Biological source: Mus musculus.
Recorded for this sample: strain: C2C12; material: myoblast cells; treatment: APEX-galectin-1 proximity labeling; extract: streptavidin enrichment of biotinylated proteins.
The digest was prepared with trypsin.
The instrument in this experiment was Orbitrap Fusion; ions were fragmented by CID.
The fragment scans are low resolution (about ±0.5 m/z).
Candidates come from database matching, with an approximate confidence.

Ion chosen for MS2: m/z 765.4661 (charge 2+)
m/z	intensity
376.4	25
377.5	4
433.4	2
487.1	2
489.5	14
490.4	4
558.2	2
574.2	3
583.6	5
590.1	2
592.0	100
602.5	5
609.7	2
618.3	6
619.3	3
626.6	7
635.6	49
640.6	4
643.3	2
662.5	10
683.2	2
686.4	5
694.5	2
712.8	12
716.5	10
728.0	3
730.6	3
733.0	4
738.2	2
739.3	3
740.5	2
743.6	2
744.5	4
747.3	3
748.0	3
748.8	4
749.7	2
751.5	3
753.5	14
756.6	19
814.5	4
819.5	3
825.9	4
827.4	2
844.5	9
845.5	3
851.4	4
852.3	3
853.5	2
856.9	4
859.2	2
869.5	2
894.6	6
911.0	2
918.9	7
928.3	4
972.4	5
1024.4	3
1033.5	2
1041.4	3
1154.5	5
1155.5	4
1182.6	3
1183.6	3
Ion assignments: {"376.4": "y1", "377.5": "y1 iso1", "489.5": "y2", "490.4": "y2 iso1", "558.2": "b5", "592.0": "y8++", "602.5": "y3", "635.6": "y9++", "686.4": "b6", "716.5": "y4", "756.6": "precursor-H2O++", "814.5": "b7", "844.5": "y5", "845.5": "y5 iso1", "1041.4": "b9"}
Leading candidate: FLSPLQQNLLK[+229.1629], 0.99
Error: -0.2 ppm
Matched intensity: 58%
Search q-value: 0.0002
Source protein: UDP-glucose:glycoprotein glucosyltransferase 1 (Uggt1, Q6P5E4)
Protein's organism: Mus musculus
Precursor neutral mass: 1528.918 Da
Order not shown by the fragments: F1-L2, P4-L5